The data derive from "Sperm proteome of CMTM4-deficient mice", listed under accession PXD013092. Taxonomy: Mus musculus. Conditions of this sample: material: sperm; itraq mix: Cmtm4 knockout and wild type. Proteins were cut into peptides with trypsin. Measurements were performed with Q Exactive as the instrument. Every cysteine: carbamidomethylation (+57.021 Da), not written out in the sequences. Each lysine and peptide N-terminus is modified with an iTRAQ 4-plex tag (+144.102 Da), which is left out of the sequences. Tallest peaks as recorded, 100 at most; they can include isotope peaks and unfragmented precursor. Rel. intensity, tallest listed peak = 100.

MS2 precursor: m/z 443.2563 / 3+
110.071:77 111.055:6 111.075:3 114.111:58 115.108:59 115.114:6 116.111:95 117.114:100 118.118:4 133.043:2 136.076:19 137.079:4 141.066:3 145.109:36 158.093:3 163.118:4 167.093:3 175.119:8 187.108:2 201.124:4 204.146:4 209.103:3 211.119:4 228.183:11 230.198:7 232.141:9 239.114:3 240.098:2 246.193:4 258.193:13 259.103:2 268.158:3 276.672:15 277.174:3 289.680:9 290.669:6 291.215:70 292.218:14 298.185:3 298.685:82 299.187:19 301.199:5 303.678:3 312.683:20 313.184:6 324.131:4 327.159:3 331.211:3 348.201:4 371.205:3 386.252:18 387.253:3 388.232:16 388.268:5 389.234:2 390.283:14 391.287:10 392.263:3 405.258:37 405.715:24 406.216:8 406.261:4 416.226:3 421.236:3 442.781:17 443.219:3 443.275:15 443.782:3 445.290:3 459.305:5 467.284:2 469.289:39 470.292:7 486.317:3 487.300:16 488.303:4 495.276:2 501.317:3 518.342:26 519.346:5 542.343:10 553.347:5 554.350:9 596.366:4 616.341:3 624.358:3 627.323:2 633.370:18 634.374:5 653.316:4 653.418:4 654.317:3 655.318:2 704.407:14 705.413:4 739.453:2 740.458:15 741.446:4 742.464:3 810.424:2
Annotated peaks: y1 = 291.215, y2 = 405.258, y3 = 518.342, y4 = 633.370, y5 = 704.407, y6^2 = 421.236, b1 = 258.193, b2 = 386.252, b3 = 487.300, b4 = 624.358, b4^2 = 312.683, b5^2 = 348.201, b6 = 810.424, b6^2 = 405.715, y2-17 = 388.232, y3-17 = 501.317, y4-17 = 616.341, b3-18 = 469.289, b4-18^2 = 303.678, a1 = 230.198, a3 = 459.305, a4 = 596.366, HA internal = 209.103, TH-28 internal = 211.119, TH internal = 239.114, HAD internal = 324.131, imm H = 110.071, whole tag = 145.109, reporter ion = 114.111, reporter ion = 115.108, reporter ion = 115.114, reporter ion = 116.111, reporter ion = 117.114, imm H M+1 = 111.075, reporter ion M+1 = 118.118, y1 M+1 = 292.218, b4^2 M+1 = 313.184, b2 M+1 = 387.253, y2-17 M+1 = 389.234, b6^2 M+1 = 406.216, y2 M+1 = 406.261, b3-18 M+1 = 470.292, b3 M+1 = 488.303, y3 M+1 = 519.346, y4 M+1 = 634.374, y5 M+1 = 705.413
Candidate peptides:
1. LQTHADLNK	99%
Modifications: only the fixed ones | Calculated mass: 1326.7499 Da | Mass error: -2.2 ppm | Share of listed intensity explained: 69% | Cleavages seen: 8 of 8 | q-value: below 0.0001 | Protein: Spectrin beta chain, erythrocytic (Sptb, P15508) | Position in protein: 1377-1385 | Taxon: Mus musculus | Precursor neutral mass: 1326.747 Da | Residues whose order the peaks leave open: none